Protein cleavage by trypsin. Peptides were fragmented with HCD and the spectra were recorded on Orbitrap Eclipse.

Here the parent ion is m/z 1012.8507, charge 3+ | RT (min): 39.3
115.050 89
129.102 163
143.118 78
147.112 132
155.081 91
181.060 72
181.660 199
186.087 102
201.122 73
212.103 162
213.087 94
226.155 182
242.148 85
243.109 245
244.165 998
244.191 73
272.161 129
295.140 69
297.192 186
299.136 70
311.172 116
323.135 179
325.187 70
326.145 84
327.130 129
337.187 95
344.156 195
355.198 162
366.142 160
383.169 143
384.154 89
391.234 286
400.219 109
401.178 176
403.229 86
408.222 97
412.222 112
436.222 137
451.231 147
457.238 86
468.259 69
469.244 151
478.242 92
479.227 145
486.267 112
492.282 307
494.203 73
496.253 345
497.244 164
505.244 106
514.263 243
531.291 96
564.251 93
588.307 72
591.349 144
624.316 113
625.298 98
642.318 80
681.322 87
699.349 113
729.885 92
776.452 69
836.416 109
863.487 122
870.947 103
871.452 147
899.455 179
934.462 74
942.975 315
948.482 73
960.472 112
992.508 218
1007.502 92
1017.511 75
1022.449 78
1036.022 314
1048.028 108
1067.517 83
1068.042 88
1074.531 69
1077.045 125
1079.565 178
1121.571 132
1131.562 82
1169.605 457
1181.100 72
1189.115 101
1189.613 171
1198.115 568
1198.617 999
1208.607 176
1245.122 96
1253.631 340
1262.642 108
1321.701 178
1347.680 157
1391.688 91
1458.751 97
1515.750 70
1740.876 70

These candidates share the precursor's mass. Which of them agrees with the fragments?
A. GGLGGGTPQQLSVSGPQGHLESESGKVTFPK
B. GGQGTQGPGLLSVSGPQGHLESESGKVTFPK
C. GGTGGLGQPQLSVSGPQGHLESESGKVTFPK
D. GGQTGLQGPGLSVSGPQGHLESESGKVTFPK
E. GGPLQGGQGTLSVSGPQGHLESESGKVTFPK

D - GGQTGLQGPGLSVSGPQGHLESESGKVTFPK. How many b and y ions does each candidate match? 20 for A, 22 for B, 20 for C, 27 for D and 22 for E.

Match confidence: 99%
Annotation: y_1 at 147.112 | y_2 at 244.165 | y_3 at 391.234 | y_4 at 492.282 | y_5 at 591.349 | y_7 at 776.452 | y_8 at 863.487 | y_10 at 1079.565 | y_11 at 1208.607 | y_12 at 1321.701 | y_13 at 1458.751 | y_13++ at 729.885 | y_16 at 1740.876 | y_16++ at 870.947 | y_17++ at 899.455 | y_18++ at 942.975 | y_19++ at 992.508 | y_20++ at 1036.022 | y_23++ at 1169.605 | y_24++ at 1198.115 | b_2 at 115.050 | b_3 at 243.109 | b_4 at 344.156 | b_5 at 401.178 | b_6 at 514.263 | b_7 at 642.318 | b_8 at 699.349 | y_1-H2O at 129.102 | y_2-H2O at 226.155 | y_10-H2O++ at 531.291 | y_18-NH3++ at 934.462 | y_24-H2O++ at 1189.115 | y_24-NH3++ at 1189.613 | y_25-NH3++ at 1253.631 | b_4-H2O at 326.145 | b_4-NH3 at 327.130 | b_5-H2O at 383.169 | b_5-NH3 at 384.154 | b_6-H2O at 496.253 | b_7-H2O at 624.316 | b_7-NH3 at 625.298 | b_8-H2O at 681.322 | b_11-H2O at 948.482 | a_6 at 486.267 | internal GP at 155.081 | internal GQ at 186.087 | internal LS at 201.122 | internal GPG at 212.103 | internal LQ at 242.148 | internal TGL at 272.161 | internal GPGL at 325.187 | internal PGLS at 355.198 | internal QTGL at 400.219 | y_16++ iso1 at 871.452 | y_24++ iso1 at 1198.617